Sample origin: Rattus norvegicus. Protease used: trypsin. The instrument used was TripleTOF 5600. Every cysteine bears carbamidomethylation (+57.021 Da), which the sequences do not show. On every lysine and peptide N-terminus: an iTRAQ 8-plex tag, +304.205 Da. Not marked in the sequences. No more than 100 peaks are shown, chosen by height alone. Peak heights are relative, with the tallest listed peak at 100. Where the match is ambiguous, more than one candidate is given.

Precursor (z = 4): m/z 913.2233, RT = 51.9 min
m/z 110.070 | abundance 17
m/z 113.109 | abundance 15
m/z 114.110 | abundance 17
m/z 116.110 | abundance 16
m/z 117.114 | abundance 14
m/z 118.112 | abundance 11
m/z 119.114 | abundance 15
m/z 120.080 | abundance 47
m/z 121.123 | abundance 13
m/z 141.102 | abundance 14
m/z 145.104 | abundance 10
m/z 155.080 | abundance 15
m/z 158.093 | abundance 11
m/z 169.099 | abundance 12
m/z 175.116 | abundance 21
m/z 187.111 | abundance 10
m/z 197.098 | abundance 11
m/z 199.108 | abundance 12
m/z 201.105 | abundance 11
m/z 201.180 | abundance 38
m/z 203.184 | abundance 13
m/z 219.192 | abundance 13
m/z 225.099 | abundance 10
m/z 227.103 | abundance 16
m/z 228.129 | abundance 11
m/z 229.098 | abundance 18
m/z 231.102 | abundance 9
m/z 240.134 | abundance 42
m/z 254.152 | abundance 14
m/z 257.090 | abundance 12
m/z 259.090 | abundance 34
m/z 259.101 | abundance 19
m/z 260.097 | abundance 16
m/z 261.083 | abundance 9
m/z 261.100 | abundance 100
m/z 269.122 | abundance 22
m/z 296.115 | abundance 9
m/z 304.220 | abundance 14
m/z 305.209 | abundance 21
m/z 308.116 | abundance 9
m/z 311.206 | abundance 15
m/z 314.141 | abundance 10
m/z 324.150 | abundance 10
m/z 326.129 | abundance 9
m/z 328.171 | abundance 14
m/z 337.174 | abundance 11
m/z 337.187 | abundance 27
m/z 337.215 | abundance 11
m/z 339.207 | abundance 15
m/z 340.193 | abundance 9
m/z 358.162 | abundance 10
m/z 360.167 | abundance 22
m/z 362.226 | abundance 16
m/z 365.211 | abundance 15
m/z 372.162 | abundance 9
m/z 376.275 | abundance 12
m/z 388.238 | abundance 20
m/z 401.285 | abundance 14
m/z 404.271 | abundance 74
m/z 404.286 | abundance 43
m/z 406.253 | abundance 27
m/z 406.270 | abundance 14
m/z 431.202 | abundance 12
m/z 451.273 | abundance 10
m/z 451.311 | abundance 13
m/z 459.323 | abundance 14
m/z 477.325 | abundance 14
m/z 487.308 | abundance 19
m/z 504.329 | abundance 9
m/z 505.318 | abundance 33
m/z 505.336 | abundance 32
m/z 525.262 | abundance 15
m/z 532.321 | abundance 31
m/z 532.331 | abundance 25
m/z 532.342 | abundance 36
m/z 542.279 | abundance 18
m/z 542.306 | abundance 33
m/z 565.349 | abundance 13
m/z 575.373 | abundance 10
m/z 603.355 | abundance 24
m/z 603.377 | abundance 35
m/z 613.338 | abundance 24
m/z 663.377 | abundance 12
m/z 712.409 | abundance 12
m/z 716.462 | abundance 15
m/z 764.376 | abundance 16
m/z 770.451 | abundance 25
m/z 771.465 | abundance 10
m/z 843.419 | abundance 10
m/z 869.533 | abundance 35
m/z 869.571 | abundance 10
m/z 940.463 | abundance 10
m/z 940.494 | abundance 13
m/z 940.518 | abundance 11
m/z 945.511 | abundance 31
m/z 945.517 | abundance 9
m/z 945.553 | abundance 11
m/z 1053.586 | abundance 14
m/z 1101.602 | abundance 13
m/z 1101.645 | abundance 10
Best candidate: VQALNDVGFAPEPAAVMGHSGEDLPMVAPGNVR (fairly confident, 90%)
Formula: C152[13C]7H253N44[15N]O49S2
Precursor mass error: +8.4 ppm
Matched intensity: 22%
Backbone bonds with an ion: 12 of 32
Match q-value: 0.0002
Neutral mass: 3648.864 Da
Order not fixed by the main ion series: N5-D6, V7-G8, F9-D23, P25-M26, P29-V32
Ion assignments: imm. H at 110.070 | reporter ion at 113.109 | reporter ion at 114.110 | reporter ion at 116.110 | reporter ion at 117.114 | reporter ion at 118.112 | reporter ion at 119.114 | reporter ion at 121.123 | y1-NH3 at 158.093 | y1 at 175.116 | b1 at 404.286 | b2 at 532.342 | y5 at 542.306 | a3 at 575.373 | b3 at 603.377 | y6 at 613.338 | y7 at 712.409 | b4 at 716.462 | y9 at 940.494 | b6 at 945.517 | y10 at 1053.586 | b8 at 1101.602